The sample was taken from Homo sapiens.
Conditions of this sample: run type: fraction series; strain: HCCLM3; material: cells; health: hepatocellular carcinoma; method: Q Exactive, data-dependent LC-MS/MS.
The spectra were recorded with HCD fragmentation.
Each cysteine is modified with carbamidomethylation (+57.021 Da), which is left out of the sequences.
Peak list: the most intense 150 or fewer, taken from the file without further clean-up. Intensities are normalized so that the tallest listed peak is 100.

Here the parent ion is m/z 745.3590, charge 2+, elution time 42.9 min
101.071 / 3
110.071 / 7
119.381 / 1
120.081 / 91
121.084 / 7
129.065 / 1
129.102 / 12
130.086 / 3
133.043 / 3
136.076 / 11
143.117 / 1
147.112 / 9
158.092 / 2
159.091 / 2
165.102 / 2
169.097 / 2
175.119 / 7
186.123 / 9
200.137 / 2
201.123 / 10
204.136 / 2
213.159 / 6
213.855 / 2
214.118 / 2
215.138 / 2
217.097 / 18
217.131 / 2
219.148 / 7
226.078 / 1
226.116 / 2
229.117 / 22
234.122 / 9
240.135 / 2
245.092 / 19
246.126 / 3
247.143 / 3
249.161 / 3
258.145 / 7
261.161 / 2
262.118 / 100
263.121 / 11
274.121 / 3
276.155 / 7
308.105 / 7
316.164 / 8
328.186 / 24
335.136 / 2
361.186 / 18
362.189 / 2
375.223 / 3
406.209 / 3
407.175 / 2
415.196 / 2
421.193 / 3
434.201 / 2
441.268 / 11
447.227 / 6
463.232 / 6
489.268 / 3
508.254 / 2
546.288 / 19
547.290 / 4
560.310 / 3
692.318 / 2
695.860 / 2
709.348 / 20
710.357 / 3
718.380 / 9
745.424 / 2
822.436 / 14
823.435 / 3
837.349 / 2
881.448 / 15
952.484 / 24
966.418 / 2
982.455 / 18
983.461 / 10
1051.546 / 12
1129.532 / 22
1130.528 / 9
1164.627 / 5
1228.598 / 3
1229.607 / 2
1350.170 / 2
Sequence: FNVFCLYGNVEK
ID confidence: 99%
Mods: only the fixed ones; Molecular formula: C69H100N16O19S; Calculated mass: 1488.7071 Da; Intensity explained: 71%; Bond coverage: 10 of 11; From protein: Heterogeneous nuclear ribonucleoprotein L (HNRNPL, P14866); Protein positions: 400-411; Neutral mass: 1488.703 Da
Interpreted peaks:
immonium F 120.081
immonium F M+1 121.084
y1-H2O 129.102
y1-NH3 130.086
immonium C(cam) 133.043
immonium Y 136.076
y1 147.112
internal-NV-CO 186.123
internal-VE-CO 201.123
internal-NV 214.118
internal-VF-CO 219.148
internal-VE 229.117
a2 234.122
b2-NH3 245.092
internal-CL-CO 246.126
internal-VF 247.143
y2-H2O 258.145
b2 262.118
b2 M+1 263.121
internal-CL 274.121
y2 276.155
internal-FC 308.105
internal-YGN 335.136
b3 361.186
b3 M+1 362.189
y3 375.223
internal-VFC 407.175
internal-YGNV 434.201
y4 489.268
b4 508.254
y5 546.288
y5 M+1 547.290
y6-NH3 692.318
y6 709.348
y6 M+1 710.357
y7 822.436
y7 M+1 823.435
y8 982.455
y8 M+1 983.461
y9 1129.532
y9 M+1 1130.528
y10 1228.598
y10 M+1 1229.607